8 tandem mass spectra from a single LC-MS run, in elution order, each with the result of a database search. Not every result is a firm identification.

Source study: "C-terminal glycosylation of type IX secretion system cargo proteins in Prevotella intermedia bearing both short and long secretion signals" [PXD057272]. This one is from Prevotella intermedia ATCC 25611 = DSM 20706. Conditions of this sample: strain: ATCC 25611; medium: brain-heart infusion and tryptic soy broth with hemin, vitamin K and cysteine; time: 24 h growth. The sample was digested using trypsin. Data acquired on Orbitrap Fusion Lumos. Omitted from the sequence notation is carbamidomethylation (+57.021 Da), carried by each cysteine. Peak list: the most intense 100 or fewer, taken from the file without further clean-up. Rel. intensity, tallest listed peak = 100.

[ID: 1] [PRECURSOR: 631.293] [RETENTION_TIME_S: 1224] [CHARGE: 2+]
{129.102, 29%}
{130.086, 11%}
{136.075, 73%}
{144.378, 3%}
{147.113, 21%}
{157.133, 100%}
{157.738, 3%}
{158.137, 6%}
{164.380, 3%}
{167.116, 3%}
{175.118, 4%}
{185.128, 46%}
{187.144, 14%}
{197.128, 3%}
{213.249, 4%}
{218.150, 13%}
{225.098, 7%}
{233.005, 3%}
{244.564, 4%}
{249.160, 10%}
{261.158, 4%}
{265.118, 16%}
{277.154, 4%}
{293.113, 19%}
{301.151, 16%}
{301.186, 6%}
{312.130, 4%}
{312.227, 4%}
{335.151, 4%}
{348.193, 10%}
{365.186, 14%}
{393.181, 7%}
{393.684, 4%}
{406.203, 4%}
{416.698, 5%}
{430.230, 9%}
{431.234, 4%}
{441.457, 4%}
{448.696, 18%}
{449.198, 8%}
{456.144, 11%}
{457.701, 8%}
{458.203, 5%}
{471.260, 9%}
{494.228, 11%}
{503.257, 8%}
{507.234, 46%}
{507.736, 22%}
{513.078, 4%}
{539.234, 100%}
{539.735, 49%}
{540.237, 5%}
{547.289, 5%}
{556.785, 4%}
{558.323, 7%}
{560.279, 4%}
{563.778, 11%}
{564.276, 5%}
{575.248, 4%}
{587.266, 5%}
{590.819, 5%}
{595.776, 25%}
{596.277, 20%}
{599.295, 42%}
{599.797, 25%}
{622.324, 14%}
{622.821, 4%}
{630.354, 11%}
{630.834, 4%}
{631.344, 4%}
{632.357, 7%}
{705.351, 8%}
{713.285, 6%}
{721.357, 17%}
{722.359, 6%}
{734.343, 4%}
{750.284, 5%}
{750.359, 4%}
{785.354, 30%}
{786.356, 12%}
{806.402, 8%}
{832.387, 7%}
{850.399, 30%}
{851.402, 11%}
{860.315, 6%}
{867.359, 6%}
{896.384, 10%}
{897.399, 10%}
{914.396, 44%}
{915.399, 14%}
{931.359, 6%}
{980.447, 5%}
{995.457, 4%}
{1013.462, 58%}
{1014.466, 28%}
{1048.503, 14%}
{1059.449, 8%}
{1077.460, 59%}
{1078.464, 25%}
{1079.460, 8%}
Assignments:
m/z 129.102: y1-H2O
m/z 130.086: y1-NH3
m/z 136.075: Imm-Y
m/z 147.113: y1
m/z 157.133: a2
m/z 158.137: a2 isotope
m/z 167.116: b2-H2O
m/z 185.128: b2
m/z 218.150: y2
m/z 249.160: internal LY-CO
m/z 265.118: internal YE-CO
m/z 277.154: internal LY
m/z 293.113: internal YE
m/z 301.186: y3-CH4SO
m/z 348.193: b3
m/z 365.186: y3
m/z 393.181: y6++
m/z 393.684: y6++ isotope
m/z 430.230: y4-CH4SO
m/z 431.234: y4-CH4SO isotope
m/z 448.696: y7-H2O++
m/z 449.198: y7-H2O++ isotope
m/z 456.144: internal YEM(diox)
m/z 457.701: y7++
m/z 458.203: y7++ isotope
m/z 494.228: y4
m/z 507.234: y8-CH4SO++
m/z 507.736: y8-CH4SO++ isotope
m/z 539.234: y8++
m/z 539.735: y8++ isotope
m/z 540.237: y8++ 2nd isotope
m/z 558.323: y5-CH4SO
m/z 563.778: y9-CH4SO++
m/z 564.276: y9-CH4SO++ isotope
m/z 587.266: y9-NH3++
m/z 595.776: y9++
m/z 596.277: y9++ isotope
m/z 599.295: precursor-CH4SO++
m/z 599.797: precursor-CH4SO++ isotope
m/z 622.324: y5
m/z 721.357: y6-CH4SO
m/z 722.359: y6-CH4SO isotope
m/z 785.354: y6
m/z 786.356: y6 isotope
m/z 850.399: y7-CH4SO
m/z 851.402: y7-CH4SO isotope
m/z 896.384: y7-H2O
m/z 897.399: b7
m/z 914.396: y7
m/z 915.399: y7 isotope
m/z 1013.462: y8-CH4SO
m/z 1014.466: y8-CH4SO isotope
m/z 1059.449: y8-H2O
m/z 1077.460: y8
m/z 1078.464: y8 isotope
m/z 1079.460: y8 2nd isotope
Top candidate: ALYEM(diox)KEM(ox)AK (good)
Bonds covered: 9 of 9
Order not fixed by the main ion series: none

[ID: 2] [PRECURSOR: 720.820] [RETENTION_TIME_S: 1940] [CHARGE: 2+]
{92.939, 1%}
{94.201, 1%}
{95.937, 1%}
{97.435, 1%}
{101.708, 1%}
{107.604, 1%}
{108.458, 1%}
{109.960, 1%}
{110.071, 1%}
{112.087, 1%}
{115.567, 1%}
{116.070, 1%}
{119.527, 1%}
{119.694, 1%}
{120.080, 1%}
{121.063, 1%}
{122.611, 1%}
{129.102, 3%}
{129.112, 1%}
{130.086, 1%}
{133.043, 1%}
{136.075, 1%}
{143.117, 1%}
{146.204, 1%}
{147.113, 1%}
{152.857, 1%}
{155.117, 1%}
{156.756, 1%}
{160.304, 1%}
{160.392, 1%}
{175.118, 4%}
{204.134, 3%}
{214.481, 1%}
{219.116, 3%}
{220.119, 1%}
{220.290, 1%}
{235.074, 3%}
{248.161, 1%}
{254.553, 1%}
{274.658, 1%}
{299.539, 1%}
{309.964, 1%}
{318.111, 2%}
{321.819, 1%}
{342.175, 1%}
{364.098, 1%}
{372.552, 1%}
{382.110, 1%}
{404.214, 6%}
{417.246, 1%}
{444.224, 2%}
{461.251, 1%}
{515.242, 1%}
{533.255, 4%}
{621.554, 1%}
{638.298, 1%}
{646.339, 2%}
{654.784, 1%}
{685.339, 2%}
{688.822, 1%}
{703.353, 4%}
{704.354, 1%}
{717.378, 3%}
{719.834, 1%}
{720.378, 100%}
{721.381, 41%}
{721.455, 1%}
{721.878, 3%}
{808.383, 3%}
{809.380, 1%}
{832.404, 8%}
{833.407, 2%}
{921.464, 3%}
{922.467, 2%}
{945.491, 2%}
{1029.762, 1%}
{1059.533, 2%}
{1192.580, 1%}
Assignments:
m/z 129.102: y1-H2O
m/z 130.086: y1-NH3
m/z 147.113: y1
m/z 204.134: y2
m/z 235.074: b2
m/z 404.214: y4
m/z 515.242: y5-H2O
m/z 533.255: y5
m/z 638.298: y12-H2O++
m/z 646.339: y6
m/z 688.822: precursor-CH4SO++
Top candidate: M(ox)SMNLDSLEGE(me)GK (good)
Bonds covered: 6 of 12
Protein match: Beta sliding clamp (dnaN, A0A2D3N9J5)
Protein positions: 55-67
Species: Prevotella intermedia
Order not fixed by the main ion series: M1-S2, M3-S7, G10-E11

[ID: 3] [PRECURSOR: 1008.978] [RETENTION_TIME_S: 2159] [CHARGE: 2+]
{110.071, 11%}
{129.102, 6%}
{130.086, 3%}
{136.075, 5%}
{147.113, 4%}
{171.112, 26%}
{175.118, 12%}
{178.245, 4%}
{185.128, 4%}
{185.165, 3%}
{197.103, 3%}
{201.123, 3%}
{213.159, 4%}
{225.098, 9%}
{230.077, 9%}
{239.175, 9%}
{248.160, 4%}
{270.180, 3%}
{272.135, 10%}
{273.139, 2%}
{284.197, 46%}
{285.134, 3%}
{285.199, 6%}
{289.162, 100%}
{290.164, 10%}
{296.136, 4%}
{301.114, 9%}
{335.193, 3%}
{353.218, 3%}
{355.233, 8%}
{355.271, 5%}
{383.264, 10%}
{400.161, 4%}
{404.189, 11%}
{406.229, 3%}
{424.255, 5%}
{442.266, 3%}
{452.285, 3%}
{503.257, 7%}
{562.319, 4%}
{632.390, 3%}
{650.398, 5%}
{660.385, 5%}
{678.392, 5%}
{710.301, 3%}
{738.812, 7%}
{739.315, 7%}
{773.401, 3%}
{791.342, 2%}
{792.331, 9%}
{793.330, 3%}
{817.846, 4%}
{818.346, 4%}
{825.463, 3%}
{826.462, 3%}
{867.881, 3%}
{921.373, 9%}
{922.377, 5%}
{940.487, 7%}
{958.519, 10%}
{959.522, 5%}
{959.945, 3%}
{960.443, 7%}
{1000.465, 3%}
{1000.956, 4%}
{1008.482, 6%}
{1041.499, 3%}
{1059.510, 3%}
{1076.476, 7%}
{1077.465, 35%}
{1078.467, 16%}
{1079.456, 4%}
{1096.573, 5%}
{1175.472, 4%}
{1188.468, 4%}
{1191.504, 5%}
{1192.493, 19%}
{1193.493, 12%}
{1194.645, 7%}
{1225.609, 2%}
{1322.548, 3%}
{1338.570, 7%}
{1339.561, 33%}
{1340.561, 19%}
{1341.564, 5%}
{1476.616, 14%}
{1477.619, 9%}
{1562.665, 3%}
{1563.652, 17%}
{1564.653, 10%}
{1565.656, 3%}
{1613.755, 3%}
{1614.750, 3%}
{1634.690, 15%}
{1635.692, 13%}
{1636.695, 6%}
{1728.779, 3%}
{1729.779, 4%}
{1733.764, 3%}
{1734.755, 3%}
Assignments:
m/z 110.071: Imm-H
m/z 171.112: b2
m/z 175.118: y1
m/z 185.128: internal AL
m/z 185.165: internal LV-CO
m/z 197.103: internal SH-CO
m/z 213.159: internal LV
m/z 225.098: internal SH
m/z 230.077: internal N(deam)N
m/z 272.135: y2-NH3
m/z 273.139: y2-NH3 isotope
m/z 284.197: b3
m/z 285.134: internal HF
m/z 285.199: b3 isotope
m/z 289.162: y2
m/z 290.164: y2 isotope
m/z 296.136: internal ASH
m/z 355.233: internal ALVA
m/z 355.271: a4
m/z 383.264: b4
m/z 400.161: internal HFD
m/z 404.189: y3
m/z 503.257: y4
m/z 650.398: a7
m/z 660.385: b7-H2O
m/z 678.392: b7
m/z 738.812: y12++
m/z 739.315: y12++ isotope
m/z 792.331: y6
m/z 793.330: y6 isotope
m/z 817.846: y14++
m/z 818.346: y14++ isotope
m/z 825.463: b8
m/z 826.462: b8 isotope
m/z 921.373: y7
m/z 922.377: y7 isotope
m/z 940.487: b9
m/z 1000.465: precursor-NH3++
m/z 1077.465: y9
m/z 1078.467: y9 isotope
m/z 1096.573: b11
m/z 1175.472: y10-NH3
m/z 1192.493: y10
m/z 1193.493: y10 isotope
m/z 1225.609: b12
m/z 1339.561: y11
m/z 1340.561: y11 isotope
m/z 1341.564: y11 2nd isotope
m/z 1476.616: y12
m/z 1477.619: y12 isotope
m/z 1563.652: y13
m/z 1564.653: y13 isotope
m/z 1565.656: y13 2nd isotope
m/z 1613.755: b15
m/z 1614.750: b15 isotope
m/z 1634.690: y14
m/z 1635.692: y14 isotope
m/z 1636.695: y14 2nd isotope
m/z 1728.779: b16
m/z 1729.779: b16 isotope
m/z 1733.764: y15
m/z 1734.755: y15 isotope
Top candidate: VALVASHFDGVECEVN(deam)NR (firm)
Bonds covered: 14 of 17
Order not fixed by the main ion series: V1-A2, G10-V11, C13-E14

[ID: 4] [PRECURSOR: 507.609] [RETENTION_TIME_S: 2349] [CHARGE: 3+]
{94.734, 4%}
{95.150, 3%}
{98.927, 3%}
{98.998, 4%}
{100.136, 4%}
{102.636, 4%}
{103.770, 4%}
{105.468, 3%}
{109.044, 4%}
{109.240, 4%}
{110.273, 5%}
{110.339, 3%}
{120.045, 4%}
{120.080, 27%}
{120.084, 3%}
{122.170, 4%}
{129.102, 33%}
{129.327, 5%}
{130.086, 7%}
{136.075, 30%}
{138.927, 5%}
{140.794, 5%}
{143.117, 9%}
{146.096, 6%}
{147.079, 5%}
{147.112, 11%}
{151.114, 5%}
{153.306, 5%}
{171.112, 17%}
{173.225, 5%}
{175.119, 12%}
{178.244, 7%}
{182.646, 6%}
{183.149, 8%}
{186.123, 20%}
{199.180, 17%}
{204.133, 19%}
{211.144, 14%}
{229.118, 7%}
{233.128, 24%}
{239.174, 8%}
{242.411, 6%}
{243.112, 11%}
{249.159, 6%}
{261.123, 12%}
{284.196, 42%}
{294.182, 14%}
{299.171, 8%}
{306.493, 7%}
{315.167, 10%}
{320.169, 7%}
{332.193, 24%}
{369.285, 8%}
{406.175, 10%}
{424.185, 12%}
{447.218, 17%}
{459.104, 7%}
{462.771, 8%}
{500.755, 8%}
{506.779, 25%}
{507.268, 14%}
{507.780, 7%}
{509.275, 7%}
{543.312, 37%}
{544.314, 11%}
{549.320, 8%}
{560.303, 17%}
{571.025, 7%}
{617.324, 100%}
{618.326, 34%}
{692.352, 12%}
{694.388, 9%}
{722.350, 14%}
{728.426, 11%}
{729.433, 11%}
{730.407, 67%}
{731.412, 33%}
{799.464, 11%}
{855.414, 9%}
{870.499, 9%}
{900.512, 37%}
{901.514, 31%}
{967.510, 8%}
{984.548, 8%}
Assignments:
m/z 120.080: Imm-F
m/z 129.102: y1-H2O
m/z 130.086: y1-NH3
m/z 136.075: Imm-Y
m/z 146.096: a1
m/z 147.112: y1
m/z 186.123: y2-H2O
m/z 204.133: y2
m/z 233.128: a2
m/z 243.112: b2-H2O
m/z 261.123: b2
m/z 299.171: internal LNA
m/z 315.167: y3-H2O
m/z 406.175: b3-H2O
m/z 424.185: b3
m/z 543.312: y5
m/z 544.314: y5 isotope
m/z 549.320: y11++
m/z 722.350: b6
m/z 728.426: y7
m/z 799.464: y8
m/z 870.499: y9
m/z 967.510: y10-NH3
m/z 984.548: y10
Top candidate: (+26)-FSYLNAAGKPIEGK (good)
Bonds covered: 9 of 13
Order not fixed by the main ion series: F1-S2, G8-K9, P10-E12

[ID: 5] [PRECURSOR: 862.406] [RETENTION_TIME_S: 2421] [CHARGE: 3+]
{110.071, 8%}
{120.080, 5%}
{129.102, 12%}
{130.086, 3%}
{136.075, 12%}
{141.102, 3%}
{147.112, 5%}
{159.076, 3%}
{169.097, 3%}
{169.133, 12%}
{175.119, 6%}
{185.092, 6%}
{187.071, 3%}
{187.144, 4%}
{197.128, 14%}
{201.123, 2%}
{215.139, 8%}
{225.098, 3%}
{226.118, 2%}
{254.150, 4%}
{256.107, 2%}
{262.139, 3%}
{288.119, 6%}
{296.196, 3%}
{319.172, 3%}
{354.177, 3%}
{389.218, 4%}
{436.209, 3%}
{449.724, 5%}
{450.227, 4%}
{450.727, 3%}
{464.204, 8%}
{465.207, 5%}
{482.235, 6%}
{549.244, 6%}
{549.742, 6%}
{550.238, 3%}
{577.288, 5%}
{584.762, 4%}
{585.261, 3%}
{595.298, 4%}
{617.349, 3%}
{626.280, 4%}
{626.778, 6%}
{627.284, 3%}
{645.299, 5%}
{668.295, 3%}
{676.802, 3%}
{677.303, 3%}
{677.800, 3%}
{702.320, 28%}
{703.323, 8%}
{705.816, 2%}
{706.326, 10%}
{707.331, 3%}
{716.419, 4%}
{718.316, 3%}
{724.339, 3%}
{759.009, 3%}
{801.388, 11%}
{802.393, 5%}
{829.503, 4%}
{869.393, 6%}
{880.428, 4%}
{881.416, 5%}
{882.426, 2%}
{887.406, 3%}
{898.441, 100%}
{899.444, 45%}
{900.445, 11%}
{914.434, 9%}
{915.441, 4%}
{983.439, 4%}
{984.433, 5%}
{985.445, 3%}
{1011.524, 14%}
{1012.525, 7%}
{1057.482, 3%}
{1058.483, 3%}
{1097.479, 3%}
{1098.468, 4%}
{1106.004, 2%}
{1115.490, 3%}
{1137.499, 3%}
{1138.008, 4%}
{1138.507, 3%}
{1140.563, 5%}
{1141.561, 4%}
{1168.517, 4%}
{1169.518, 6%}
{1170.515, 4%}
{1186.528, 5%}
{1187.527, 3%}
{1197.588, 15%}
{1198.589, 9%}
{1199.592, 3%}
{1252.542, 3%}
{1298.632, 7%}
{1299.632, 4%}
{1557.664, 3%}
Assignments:
m/z 110.071: Imm-H
m/z 136.075: Imm-Y
m/z 159.076: internal TG
m/z 169.133: internal PV-CO
m/z 175.119: y1
m/z 187.071: internal GE
m/z 197.128: internal PV
m/z 254.150: internal PVG
m/z 256.107: b2-H2O
m/z 288.119: internal TGE
m/z 319.172: y3
m/z 449.724: y8++
m/z 450.227: y8++ isotope
m/z 450.727: y8++ 2nd isotope
m/z 464.204: b4-H2O
m/z 465.207: b4-H2O isotope
m/z 482.235: y4
m/z 549.244: b10-H2O++
m/z 549.742: b10-H2O++ isotope
m/z 577.288: b5-H2O
m/z 584.762: b11-H2O++
m/z 585.261: b11-H2O++ isotope
m/z 595.298: b5
m/z 645.299: y5
m/z 702.320: y6
m/z 703.323: y6 isotope
m/z 706.326: b6-H2O
m/z 707.331: b6-H2O isotope
m/z 724.339: b6
m/z 801.388: y7
m/z 802.393: y7 isotope
m/z 869.393: b7-H2O
m/z 880.428: y8-H2O
m/z 881.416: y8-NH3
m/z 882.426: y8-NH3 isotope
m/z 887.406: b7
m/z 898.441: y8
m/z 899.444: y8 isotope
m/z 900.445: y8 2nd isotope
m/z 983.439: b8-H2O
m/z 1011.524: y9
m/z 1012.525: y9 isotope
m/z 1097.479: b10-H2O
m/z 1098.468: b10-NH3
m/z 1115.490: b10
m/z 1140.563: y10
m/z 1141.561: y10 isotope
m/z 1168.517: b11-H2O
m/z 1186.528: b11
m/z 1187.527: b11 isotope
m/z 1197.588: y11
m/z 1198.589: y11 isotope
m/z 1199.592: y11 2nd isotope
m/z 1298.632: y12
m/z 1299.632: y12 isotope
m/z 1557.664: b15-NH3
Top candidate: W(ox)AAHIEYNGGATTGELPVGYYGSR (fair); else WAAH(ox)IEYNGGATTGELPVGYYGSR (speculative)

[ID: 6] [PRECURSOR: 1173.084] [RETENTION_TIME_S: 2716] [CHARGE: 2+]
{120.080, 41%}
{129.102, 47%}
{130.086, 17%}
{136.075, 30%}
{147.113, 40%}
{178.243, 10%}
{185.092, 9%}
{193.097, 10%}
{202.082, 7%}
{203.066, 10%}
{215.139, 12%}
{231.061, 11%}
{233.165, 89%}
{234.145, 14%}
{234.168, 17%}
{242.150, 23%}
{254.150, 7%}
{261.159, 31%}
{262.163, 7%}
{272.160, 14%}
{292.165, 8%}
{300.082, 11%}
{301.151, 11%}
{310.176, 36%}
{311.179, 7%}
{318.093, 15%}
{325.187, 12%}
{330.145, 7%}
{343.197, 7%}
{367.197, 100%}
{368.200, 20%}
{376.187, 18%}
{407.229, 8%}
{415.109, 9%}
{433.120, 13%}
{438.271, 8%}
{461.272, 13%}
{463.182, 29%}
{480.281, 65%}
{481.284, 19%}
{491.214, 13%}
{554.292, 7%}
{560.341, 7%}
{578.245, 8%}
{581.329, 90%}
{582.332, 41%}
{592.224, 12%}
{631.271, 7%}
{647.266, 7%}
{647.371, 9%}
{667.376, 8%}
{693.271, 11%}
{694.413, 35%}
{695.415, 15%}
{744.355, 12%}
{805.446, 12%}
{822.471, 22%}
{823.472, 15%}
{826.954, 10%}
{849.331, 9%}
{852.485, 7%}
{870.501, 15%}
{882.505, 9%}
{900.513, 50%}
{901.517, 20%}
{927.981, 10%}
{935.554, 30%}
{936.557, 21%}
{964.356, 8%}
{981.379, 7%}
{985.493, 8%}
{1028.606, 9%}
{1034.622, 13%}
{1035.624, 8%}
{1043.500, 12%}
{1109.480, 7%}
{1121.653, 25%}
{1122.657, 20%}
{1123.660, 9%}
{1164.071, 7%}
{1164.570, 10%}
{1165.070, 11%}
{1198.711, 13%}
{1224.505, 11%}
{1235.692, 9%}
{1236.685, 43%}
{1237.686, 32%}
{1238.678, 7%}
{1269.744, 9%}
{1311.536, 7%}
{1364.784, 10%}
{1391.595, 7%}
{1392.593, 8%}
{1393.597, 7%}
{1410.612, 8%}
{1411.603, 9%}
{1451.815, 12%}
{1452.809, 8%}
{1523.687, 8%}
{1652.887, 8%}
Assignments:
m/z 120.080: Imm-F
m/z 129.102: y1-H2O
m/z 130.086: y1-NH3
m/z 136.075: Imm-Y
m/z 147.113: y1
m/z 202.082: internal SN
m/z 203.066: internal DS
m/z 215.139: internal IT
m/z 231.061: internal DD
m/z 233.165: a2
m/z 234.168: a2 isotope
m/z 242.150: internal LQ
m/z 254.150: internal TLG-H2O
m/z 261.159: b2
m/z 262.163: b2 isotope
m/z 272.160: internal TLG
m/z 292.165: y2-H2O
m/z 300.082: internal DDS-H2O
m/z 310.176: y2
m/z 311.179: y2 isotope
m/z 318.093: internal DDS
m/z 325.187: internal QIT-H2O
m/z 343.197: internal QIT
m/z 367.197: y3
m/z 368.200: y3 isotope
m/z 376.187: b3
m/z 433.120: internal DDSD
m/z 480.281: y4
m/z 481.284: y4 isotope
m/z 491.214: b4
m/z 578.245: b5
m/z 581.329: y5
m/z 582.332: y5 isotope
m/z 647.266: b12-H2O++
m/z 693.271: b6
m/z 694.413: y6
m/z 695.415: y6 isotope
m/z 805.446: y7-NH3
m/z 822.471: y7
m/z 823.472: y7 isotope
m/z 826.954: y15++
m/z 927.981: y17++
m/z 935.554: y8
m/z 936.557: y8 isotope
m/z 964.356: b9-NH3
m/z 981.379: b9
m/z 985.493: y18++
m/z 1034.622: y9
m/z 1035.624: y9 isotope
m/z 1109.480: b10
m/z 1121.653: y10
m/z 1122.657: y10 isotope
m/z 1123.660: y10 2nd isotope
m/z 1164.071: precursor-H2O++
m/z 1164.570: precursor-H2O++ isotope
m/z 1165.070: precursor-H2O++ 2nd isotope
m/z 1224.505: b11
m/z 1236.685: y11
m/z 1237.686: y11 isotope
m/z 1238.678: y11 2nd isotope
m/z 1311.536: b12
m/z 1364.784: y12
m/z 1392.593: b13-H2O
m/z 1393.597: b13-H2O isotope
m/z 1410.612: b13
m/z 1451.815: y13
m/z 1452.809: y13 isotope
m/z 1523.687: b14
m/z 1652.887: y15
Top candidate: FIDDSDSNSKN(deam)SVLQITLGYK (firm)
Bonds covered: 18 of 20
Protein match: Outer membrane protein beta-barrel domain-containing protein (CTM62_11425, A0A2D3L9X3)
Protein positions: 179-199
Species: Prevotella intermedia
Order not fixed by the main ion series: F1-I2, S7-N8

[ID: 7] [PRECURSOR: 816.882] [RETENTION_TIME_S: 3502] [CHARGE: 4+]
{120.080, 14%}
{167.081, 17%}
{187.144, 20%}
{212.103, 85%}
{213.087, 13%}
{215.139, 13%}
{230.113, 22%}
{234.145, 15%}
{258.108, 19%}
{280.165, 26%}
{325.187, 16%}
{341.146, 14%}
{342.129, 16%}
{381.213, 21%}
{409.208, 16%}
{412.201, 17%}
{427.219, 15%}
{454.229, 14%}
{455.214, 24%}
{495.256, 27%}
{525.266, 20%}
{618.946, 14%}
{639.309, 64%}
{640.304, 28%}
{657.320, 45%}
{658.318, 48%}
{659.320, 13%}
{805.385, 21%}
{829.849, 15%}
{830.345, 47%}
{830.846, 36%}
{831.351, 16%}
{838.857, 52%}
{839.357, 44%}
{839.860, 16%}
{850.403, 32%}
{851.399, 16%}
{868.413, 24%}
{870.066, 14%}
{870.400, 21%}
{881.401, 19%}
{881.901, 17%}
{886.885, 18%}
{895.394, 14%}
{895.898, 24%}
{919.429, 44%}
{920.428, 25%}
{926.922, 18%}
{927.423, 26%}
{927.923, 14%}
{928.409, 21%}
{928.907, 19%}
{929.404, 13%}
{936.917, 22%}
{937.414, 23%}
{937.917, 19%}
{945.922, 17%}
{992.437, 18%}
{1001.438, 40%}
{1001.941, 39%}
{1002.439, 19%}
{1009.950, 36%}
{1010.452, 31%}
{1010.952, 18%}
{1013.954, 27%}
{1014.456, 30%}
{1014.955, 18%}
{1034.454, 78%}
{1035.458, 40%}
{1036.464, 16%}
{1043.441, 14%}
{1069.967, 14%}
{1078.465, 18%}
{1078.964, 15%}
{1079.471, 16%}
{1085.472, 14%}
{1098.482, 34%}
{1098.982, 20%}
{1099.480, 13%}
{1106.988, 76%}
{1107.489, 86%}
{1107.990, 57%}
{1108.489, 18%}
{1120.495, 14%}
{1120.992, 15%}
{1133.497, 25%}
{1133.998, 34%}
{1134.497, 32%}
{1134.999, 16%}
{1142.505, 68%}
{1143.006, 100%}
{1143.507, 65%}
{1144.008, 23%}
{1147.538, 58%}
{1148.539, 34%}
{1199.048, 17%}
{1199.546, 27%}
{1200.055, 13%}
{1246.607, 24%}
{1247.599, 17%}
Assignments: -
Top candidate: no reliable match

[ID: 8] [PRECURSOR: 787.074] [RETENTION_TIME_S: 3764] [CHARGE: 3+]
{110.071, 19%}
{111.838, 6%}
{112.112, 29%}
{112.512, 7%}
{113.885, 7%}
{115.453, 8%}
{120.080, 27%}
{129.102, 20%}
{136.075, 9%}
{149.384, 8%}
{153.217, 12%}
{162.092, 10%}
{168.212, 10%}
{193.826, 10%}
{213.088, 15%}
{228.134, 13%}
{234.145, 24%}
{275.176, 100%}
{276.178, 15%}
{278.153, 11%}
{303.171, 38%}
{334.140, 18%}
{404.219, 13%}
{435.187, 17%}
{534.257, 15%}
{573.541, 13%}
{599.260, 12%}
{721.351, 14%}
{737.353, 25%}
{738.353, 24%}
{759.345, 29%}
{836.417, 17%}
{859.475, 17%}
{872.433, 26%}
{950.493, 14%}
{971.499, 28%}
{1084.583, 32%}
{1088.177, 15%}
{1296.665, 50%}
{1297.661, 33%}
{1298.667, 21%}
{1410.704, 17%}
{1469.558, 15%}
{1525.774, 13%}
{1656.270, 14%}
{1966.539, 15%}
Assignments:
m/z 110.071: Imm-H
m/z 120.080: Imm-F
m/z 129.102: y1-H2O
m/z 136.075: Imm-Y
m/z 162.092: a1
m/z 213.088: internal PD
m/z 228.134: internal LN
m/z 234.145: y2
m/z 275.176: a2
m/z 276.178: a2 isotope
m/z 303.171: b2
m/z 334.140: internal GFE
m/z 404.219: b3
m/z 435.187: internal TGFE
m/z 737.353: b6
m/z 738.353: b6 isotope
m/z 759.345: y6
m/z 836.417: b7
m/z 872.433: y7
m/z 971.499: y8
m/z 1084.583: y9
m/z 1296.665: y11
m/z 1297.661: y11 isotope
m/z 1298.667: y11 2nd isotope
m/z 1410.704: y12
Top candidate: (+26)-YLTGFEVLNPDLVICHLDSK (good)
Bonds covered: 11 of 19
Protein match: DNA-directed RNA polymerase subunit alpha (rpoA, A0A2G8I966)
Protein positions: 118-137
Species: Prevotella intermedia
Order not fixed by the main ion series: Y1-L2, G4-E6, P10-D11, C15-D18, S19-K20